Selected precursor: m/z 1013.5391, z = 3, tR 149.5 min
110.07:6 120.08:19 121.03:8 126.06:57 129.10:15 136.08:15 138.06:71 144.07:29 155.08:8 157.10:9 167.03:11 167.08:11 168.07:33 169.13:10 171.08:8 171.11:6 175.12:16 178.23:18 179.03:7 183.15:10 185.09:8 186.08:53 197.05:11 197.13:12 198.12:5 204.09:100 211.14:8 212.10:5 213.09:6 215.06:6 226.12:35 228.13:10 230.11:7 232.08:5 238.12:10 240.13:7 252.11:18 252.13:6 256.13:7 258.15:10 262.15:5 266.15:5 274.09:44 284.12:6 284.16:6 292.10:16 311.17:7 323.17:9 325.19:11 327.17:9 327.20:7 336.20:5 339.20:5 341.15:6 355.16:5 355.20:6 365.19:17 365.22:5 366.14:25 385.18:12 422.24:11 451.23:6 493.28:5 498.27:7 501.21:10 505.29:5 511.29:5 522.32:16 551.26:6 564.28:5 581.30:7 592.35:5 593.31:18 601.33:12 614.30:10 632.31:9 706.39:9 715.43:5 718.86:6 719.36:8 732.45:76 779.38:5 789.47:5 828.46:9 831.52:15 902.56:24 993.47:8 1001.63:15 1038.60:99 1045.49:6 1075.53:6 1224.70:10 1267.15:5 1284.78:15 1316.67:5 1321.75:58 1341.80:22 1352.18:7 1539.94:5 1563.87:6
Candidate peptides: {"(carb)-LNNLTFLYLDHNALESVPLNLPESLR": "40%", "something unlisted": "60%"}
Neutral mass: 3037.595 Da
Interpreted peaks:
* 110.07 = immonium H
* 120.08 = immonium F
* 129.10 = a1
* 136.08 = immonium Y
* 157.10 = b1
* 175.12 = y1
* 385.18 = b3
* 498.27 = b4
* 511.29 = y9-NH3^2+
* 581.30 = b5-H2O
* 601.33 = y5
* 828.46 = y7
* 1038.60 = y9
* 1224.70 = y11

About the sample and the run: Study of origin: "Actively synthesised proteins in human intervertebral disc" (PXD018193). Derived from Homo sapiens. The sample: material: annulus fibrosus; clinical group: adolescent idiopathic scoliosis (young, non-degenerated); treatment: ex vivo explant culture with heavy arginine and lysine in hypoxia (1% oxygen); time: 7 days; medium: arginine- and lysine-free alpha-MEM with 10% dialysed FBS, Arg6 and Lys4. Digestion was done with trypsin. These are HCD spectra acquired on Orbitrap Fusion Lumos.